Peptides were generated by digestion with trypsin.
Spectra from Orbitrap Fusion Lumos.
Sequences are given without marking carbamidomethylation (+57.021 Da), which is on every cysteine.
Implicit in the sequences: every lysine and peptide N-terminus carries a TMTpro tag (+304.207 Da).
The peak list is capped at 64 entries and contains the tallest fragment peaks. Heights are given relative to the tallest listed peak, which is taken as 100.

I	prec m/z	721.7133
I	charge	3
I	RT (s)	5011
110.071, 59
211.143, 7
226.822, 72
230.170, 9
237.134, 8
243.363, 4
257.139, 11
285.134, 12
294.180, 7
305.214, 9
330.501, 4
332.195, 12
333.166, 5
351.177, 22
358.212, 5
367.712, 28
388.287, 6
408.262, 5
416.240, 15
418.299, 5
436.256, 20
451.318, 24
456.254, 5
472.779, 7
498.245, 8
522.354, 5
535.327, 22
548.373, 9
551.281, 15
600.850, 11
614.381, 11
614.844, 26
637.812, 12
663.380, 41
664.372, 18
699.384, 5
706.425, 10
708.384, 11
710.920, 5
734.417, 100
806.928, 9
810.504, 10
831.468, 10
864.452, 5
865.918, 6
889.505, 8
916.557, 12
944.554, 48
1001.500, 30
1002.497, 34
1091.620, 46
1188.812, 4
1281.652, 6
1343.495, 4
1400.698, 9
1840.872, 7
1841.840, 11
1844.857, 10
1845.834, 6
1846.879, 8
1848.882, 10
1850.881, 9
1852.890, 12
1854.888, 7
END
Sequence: MDLVSVSTDYAGFK with a sodium ion in place of a proton (+21.982 Da) (unlocalised) (low)
Measured neutral mass: 2162.118 Da
Annotation:
305.21 whole tag
408.26 a1+
436.26 b1+
451.32 y1+
551.28 b2+
664.37 b3+
806.93 y12++
864.45 y13++
889.51 y5+
1400.70 y10+